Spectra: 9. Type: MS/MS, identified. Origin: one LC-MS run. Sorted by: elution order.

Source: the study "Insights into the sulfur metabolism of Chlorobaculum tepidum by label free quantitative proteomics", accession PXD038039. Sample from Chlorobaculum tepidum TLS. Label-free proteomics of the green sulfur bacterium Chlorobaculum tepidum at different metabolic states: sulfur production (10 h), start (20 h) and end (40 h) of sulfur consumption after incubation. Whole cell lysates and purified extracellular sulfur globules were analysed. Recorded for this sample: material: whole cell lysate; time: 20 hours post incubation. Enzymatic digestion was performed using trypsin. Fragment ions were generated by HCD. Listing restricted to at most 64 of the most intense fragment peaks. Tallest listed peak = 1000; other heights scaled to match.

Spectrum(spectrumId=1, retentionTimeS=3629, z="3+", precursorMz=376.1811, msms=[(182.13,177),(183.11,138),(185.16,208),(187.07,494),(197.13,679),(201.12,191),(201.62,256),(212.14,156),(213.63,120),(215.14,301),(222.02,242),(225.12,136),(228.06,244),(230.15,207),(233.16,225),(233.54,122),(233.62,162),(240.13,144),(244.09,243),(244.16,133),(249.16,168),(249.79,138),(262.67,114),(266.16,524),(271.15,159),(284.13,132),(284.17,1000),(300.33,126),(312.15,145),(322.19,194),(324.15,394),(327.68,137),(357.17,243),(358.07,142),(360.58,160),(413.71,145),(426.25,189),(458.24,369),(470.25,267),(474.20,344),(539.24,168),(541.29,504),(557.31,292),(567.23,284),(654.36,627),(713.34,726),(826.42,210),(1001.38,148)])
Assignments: y2 +HK 284.17 | y3 +W 470.25 | y4 +A 541.29 | y4²⁺ 271.15 | y6 +GD 713.34 | y6²⁺ 357.17 | y7 +L 826.42 | y7²⁺ 413.71 | y2-H2O 266.16 | internal GGE 244.09
First choice: GGGELGDAWHK
Certainty: 99%
Also possible: none found
Modified residues: none | Precursor mass error: +1.0 ppm | Residues whose order the peaks leave open: G1-E4, G6-D7, H10-K11

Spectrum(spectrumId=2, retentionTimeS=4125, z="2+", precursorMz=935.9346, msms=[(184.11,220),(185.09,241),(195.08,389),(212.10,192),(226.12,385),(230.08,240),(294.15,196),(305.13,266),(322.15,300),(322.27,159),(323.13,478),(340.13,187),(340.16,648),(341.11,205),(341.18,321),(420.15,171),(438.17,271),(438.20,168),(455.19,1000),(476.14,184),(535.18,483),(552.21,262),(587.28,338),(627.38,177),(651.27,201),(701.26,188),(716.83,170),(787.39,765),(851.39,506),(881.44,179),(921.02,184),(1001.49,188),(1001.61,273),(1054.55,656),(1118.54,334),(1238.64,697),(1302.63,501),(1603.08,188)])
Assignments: y2 +M[Oxidation]K 294.15 | y5 +NDQ 651.27 | y7 +SL 851.39 | y10 +PAV 1118.54 | y12 +PS 1302.63 | b2 +NP 212.10 | b3 +Q 340.16 | y5-CH4SO 587.28 | y7-CH4SO 787.39 | y10-CH4SO 1054.55 | y12-CH4SO 1238.64 | b2-NH3 195.08 | b3-H2O 322.15 | b3-NH3 323.13 | b5-NH3 552.21 | a2 184.11 | internal PQND 455.19
First choice: NPQNDPSPAVSLNDQM[Oxidation]K
Certainty: 90%
Also possible: none found
Modified residues: oxidation on M16 | Precursor mass error: +1.0 ppm | Residues whose order the peaks leave open: N1-P2, N4-D5, P6-S7, P8-V10, S11-L12, N13-Q15, M16-K17

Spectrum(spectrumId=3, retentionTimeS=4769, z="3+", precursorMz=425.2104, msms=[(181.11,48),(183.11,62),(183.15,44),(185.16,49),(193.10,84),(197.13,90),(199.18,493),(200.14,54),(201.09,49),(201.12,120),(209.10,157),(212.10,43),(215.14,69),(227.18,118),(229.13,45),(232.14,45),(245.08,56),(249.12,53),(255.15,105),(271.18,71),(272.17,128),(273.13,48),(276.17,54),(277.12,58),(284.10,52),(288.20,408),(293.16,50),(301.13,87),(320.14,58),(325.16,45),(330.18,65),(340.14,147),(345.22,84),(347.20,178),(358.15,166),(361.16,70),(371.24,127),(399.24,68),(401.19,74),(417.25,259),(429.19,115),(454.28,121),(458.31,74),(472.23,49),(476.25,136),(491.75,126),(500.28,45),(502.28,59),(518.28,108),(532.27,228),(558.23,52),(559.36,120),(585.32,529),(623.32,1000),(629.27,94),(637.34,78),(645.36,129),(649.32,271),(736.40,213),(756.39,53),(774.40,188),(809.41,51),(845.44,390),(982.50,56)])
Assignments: y2 +LR 288.20 | y3 +E 417.25 | y4 +D 532.27 | y5 +L 645.36 | y6 +E 774.40 | y7 +A 845.44 | y8 +H 982.50 | y8²⁺ 491.75 | b4 429.19 | b6 +AE 629.27 | y2-NH3 271.18 | y3-H2O 399.24 | y6-H2O 756.39 | a4 401.19 | internal GYH 358.15
First choice: AGYHAELDELR
Certainty: 99%
Also possible: none found
Modified residues: none | Precursor mass error: -0.4 ppm | Residues whose order the peaks leave open: A1-Y3, L10-R11
Likely co-fragmented peptide: IIFETAR, charge 2, m/z 425.25; its peaks: b2 227.18 | y3 347.20 | y4 476.25 | y5 623.32 | y6 736.40

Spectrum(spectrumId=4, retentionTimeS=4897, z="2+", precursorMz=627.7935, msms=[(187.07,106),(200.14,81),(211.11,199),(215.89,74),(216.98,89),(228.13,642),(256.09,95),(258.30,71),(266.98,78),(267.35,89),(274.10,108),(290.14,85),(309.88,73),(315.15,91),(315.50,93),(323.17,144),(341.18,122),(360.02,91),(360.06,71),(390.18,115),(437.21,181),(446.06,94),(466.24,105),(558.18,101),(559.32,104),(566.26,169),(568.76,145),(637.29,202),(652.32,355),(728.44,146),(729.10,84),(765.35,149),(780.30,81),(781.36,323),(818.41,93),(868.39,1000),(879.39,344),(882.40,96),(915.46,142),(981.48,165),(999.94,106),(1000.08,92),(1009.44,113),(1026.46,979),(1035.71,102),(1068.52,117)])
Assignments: y3 +QYR 466.24 | y4 +W 652.32 | y5 +E 781.36 | y6 +S 868.39 | y7 +I 981.48 | y8 +S 1068.52 | b2 +EG 187.07 | b3 +S 274.10 | b3-H2O 256.09
First choice: EGSISEWQYR
Certainty: 99%
Also possible: none found
Modified residues: none | Precursor mass error: +3.8 ppm | Residues whose order the peaks leave open: E1-G2, Q8-R10
Likely co-fragmented peptide: VQFNQAEFDR, charge 2, m/z 627.30; its peaks: b2 228.13 | y2 290.14 | y3 437.21 | y4 566.26 | y5 637.29 | y6 765.35 | y7 879.39 | y8 1026.46

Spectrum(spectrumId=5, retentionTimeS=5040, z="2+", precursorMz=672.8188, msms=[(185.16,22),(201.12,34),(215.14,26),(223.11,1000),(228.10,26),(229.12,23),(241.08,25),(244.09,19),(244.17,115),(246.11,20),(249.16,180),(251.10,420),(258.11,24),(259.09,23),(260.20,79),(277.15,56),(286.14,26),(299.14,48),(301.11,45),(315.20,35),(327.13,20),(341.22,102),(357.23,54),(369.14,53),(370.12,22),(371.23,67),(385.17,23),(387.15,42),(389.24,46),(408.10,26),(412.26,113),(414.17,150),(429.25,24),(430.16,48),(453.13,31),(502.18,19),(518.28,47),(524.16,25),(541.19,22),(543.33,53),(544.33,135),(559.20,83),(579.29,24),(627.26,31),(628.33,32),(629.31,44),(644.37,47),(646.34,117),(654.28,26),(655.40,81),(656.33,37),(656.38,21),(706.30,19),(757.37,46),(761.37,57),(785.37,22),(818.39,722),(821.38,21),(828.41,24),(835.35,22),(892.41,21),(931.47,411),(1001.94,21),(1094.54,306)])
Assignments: y2 +LK 260.20 | y3 +E 389.24 | y4 +E 518.28 | y5 +Q 646.34 | y6 +D 761.37 | y7 +G 818.39 | y8 +L 931.47 | y9 +Y 1094.54 | b2 +SY 251.10 | b3 +Y 414.17 | y3-H2O 371.23 | y5-H2O 628.33 | a2 223.11 | internal EE-H2O 241.08 | internal DQ 244.09 | internal YL-CO 249.16 | internal QE 258.11 | internal EE 259.09 | internal YL 277.15 | internal LGD 286.14 | internal YY-CO 299.14 | internal GDQ 301.11 | internal YY 327.13 | internal QEE 387.15 | internal GDQE 430.16 | internal DQEE 502.18
First choice: SYYLGDQEELK
Certainty: 99%
Also possible: none found
Modified residues: none | Precursor mass error: -1.1 ppm | Residues whose order the peaks leave open: S1-Y2, L10-K11

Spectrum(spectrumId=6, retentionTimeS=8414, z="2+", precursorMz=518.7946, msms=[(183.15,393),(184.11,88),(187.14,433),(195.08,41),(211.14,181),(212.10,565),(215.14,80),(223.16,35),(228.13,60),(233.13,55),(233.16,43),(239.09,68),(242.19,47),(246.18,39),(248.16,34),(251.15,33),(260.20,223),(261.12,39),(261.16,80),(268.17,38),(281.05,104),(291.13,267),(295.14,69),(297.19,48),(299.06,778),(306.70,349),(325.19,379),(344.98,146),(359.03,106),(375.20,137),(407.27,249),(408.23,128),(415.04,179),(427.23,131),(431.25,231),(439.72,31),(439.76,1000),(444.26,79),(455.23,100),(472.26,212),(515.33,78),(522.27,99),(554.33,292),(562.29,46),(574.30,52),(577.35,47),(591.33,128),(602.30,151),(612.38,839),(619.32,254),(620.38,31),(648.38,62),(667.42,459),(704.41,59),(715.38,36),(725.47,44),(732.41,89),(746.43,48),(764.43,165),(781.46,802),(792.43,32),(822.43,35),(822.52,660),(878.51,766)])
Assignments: y2 +LK 260.20 | y3 +F 407.27 | y4 +F 554.33 | y5 +L 667.42 | y6 +N 781.46 | y7 +P 878.51 | y7²⁺ 439.76 | y2-H2O 242.19 | y6-NH3 764.43 | y7-NH3²⁺ 431.25 | a3 228.13 | internal PNL 325.19 | internal NLF 375.20 | internal LFF 408.23 | internal PNLF 472.26 | internal NLFF 522.27 | internal PNLFF 619.32 | internal PNLFFL 732.41
First choice: SAPNLFFLK
Certainty: 99%
Also possible: none found
Modified residues: none | Precursor mass error: -0.6 ppm | Residues whose order the peaks leave open: S1-A2, L8-K9
Likely co-fragmented peptide: TIPLPGILGR, charge 2, m/z 518.83; its peaks: b2 215.14 | y5 515.33 | y6 612.38 | y7 725.47 | y8 822.52

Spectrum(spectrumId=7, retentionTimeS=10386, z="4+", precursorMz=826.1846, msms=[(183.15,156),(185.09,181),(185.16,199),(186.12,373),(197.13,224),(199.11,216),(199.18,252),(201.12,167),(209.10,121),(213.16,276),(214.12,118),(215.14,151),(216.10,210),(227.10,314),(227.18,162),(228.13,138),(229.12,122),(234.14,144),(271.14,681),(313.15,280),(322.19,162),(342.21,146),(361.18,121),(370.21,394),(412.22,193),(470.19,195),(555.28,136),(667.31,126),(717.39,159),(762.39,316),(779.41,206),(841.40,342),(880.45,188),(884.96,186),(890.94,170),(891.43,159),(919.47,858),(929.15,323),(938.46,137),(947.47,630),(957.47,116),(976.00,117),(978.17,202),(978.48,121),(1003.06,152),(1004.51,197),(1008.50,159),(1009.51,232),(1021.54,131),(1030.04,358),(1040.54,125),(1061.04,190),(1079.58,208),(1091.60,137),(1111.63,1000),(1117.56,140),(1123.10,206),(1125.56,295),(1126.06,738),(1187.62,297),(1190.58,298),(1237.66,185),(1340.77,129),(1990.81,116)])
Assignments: y9 1111.63 | y11 +TK 1340.77 | y17²⁺ 1030.04 | y18²⁺ +V 1079.58 | y19²⁺ +S 1123.10 | y20²⁺ +E 1187.62 | y24³⁺ 929.15 | y25³⁺ +F 978.17 | b3 +GVN 271.14 | b4 +V 370.21 | y17-NH3²⁺ 1021.54 | a4 342.21 | internal PSQ 313.15 | internal NVF 361.18 | internal PSQV 412.22
First choice: GVNVFPSQVESVLLEM[Oxidation]SETKPHYLLVVDR
Certainty: 90%
Also possible: none found
Modified residues: oxidation on M16 | Precursor mass error: +0.9 ppm | Residues whose order the peaks leave open: G1-N3, P6-V9, L13-E18, T19-K20, P21-R29

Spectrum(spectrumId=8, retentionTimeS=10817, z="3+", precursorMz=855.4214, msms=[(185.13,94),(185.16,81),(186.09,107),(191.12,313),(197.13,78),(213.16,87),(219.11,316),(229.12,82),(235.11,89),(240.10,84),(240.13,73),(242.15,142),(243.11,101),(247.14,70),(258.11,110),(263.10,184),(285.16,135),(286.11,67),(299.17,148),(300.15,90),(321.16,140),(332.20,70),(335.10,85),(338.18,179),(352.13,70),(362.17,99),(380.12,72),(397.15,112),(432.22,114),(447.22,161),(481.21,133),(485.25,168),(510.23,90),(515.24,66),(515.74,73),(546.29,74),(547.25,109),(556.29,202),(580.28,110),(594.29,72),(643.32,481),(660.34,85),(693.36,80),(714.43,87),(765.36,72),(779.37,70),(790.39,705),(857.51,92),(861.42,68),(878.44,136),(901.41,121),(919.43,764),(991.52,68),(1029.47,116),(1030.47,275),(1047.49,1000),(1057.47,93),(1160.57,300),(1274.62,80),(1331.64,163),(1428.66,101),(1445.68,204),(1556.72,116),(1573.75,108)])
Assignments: y2 +YR 338.18 | y3 +F 485.25 | y4 +A 556.29 | y5 +S 643.32 | y6 +F 790.39 | y7 +E 919.43 | y8 +Q 1047.49 | y9 +I 1160.57 | y10 +N 1274.62 | y11 +G 1331.64 | y12 +N 1445.68 | y13 +Q 1573.75 | b2 +FA 219.11 | b3 +I 332.20 | b4 +D 447.22 | b5 +F 594.29 | b6 +V 693.36 | b8 +NA 878.44 | b9 +I 991.52 | y2-NH3 321.16 | y7-H2O 901.41 | y8-H2O 1029.47 | y8-NH3 1030.47 | y8-H2O²⁺ 515.24 | y12-NH3 1428.66 | y13-NH3 1556.72 | a2 191.12 | internal AI 185.13 | internal NA 186.09 | internal ID 229.12 | internal FS 235.11 | internal QE-H2O 240.10 | internal IQ 242.15 | internal QN 243.11 | internal FV 247.14 | internal QE 258.11 | internal DF 263.10 | internal VNA 285.16 | internal NGN 286.11 | internal NAI 299.17 | internal AID 300.15 | internal DFV 362.17 | internal FVNA 432.22 | y8-H2O²⁺ isotope 515.74
First choice: FAIDFVNAIQNGNIQEFSAFYR
Certainty: 99%
Also possible: none found
Modified residues: none | Precursor mass error: -2.8 ppm | Residues whose order the peaks leave open: F1-A2, N7-A8, Y21-R22

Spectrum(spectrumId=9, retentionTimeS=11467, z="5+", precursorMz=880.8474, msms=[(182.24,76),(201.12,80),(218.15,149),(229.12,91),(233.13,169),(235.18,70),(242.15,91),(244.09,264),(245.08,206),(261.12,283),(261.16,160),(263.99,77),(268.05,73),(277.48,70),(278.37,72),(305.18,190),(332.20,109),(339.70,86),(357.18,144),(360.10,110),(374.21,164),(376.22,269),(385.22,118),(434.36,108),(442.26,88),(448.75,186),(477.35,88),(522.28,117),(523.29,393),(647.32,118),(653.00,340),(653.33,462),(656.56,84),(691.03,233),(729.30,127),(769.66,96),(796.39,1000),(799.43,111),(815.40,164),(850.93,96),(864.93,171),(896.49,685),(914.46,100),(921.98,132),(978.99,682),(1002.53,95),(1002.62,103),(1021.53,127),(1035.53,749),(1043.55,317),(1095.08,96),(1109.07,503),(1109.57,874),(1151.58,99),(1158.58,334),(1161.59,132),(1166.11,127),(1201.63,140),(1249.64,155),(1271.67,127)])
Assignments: y2 +AK 218.15 | y3 +S 305.18 | y4 +A 376.22 | y5 +F 523.29 | y7 +YI 799.43 | y8 +P 896.49 | y8²⁺ 448.75 | y9 +F 1043.55 | y9²⁺ 522.28 | y10 +D 1158.58 | y11 +L 1271.67 | b2 +ID 229.12 | b3 +R 385.22 | b7 796.39 | b11 1249.64 | b14²⁺ +HDQ 815.40 | b15²⁺ +V 864.93 | b17²⁺ +LD 978.99 | b17³⁺ 653.00 | b18²⁺ +L 1035.53 | b19²⁺ +F 1109.07 | b4-NH3²⁺ 233.13 | a2 201.12 | internal QL 242.15 | internal DQ 244.09 | internal DE 245.08 | internal PY 261.12 | internal LF 261.16 | internal FIA 332.20 | internal DQL 357.18 | internal DED 360.10 | internal PYI 374.21 | b17³⁺ isotope 653.33 | b19²⁺ isotope 1109.57
First choice: IDRPQADPEKVHDQVLDLFIALGADEDQLDFPYIFASAK
Certainty: 90%
Also possible: none found
Modified residues: none | Precursor mass error: -0.1 ppm | Residues whose order the peaks leave open: I1-D2, P4-D7, P8-V11, H12-Q14, L16-D17, I20-Q28, Y33-I34, A38-K39